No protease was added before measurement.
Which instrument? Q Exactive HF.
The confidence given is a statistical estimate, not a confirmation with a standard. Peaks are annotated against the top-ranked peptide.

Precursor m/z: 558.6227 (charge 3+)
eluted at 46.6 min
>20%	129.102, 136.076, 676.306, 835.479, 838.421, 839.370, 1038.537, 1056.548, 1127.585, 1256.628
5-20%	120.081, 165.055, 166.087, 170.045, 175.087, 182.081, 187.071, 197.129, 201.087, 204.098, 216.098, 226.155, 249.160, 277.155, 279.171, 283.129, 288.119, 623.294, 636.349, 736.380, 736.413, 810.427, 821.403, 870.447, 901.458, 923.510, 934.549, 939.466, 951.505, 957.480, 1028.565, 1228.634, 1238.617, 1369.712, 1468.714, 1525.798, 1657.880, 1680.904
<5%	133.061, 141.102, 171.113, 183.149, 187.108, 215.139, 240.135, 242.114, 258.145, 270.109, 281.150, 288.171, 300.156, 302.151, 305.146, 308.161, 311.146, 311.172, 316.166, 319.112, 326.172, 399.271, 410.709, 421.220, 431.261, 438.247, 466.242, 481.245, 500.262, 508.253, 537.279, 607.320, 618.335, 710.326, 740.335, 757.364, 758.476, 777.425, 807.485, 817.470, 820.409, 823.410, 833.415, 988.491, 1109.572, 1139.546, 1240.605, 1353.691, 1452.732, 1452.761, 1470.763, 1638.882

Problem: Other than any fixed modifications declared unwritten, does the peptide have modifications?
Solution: Negative.

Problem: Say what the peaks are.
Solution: 204.098 y2 +NA, 305.146 y3 +T, 500.262 b4, 757.364 b6 +EQ, 870.447 b7 +L, 957.480 b8 +S, 1056.548 b9 +V, 1127.585 b10 +A, 1256.628 b11 +E, 1369.712 b12 +I, 1470.763 b13 +T, 187.071 y2-NH3, 288.119 y3-NH3, 740.335 b6-NH3, 939.466 b8-H2O, 1038.537 b9-H2O, 1109.572 b10-H2O, 1238.617 b11-H2O, 1452.761 b13-H2O, 1228.634 a11, 240.135 int. SVA-H2O, 258.145 int. SVA, 300.156 int. VAE, 508.253 int. HEQL, 136.076 Imm-Y

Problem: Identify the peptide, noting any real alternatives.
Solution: KAYHEQLSVAEITNA
Assignment confidence: 99%
Competing matches: none in contention

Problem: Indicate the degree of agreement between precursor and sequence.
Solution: The m/z calculates to 558.6213, so the error is +2.5 ppm.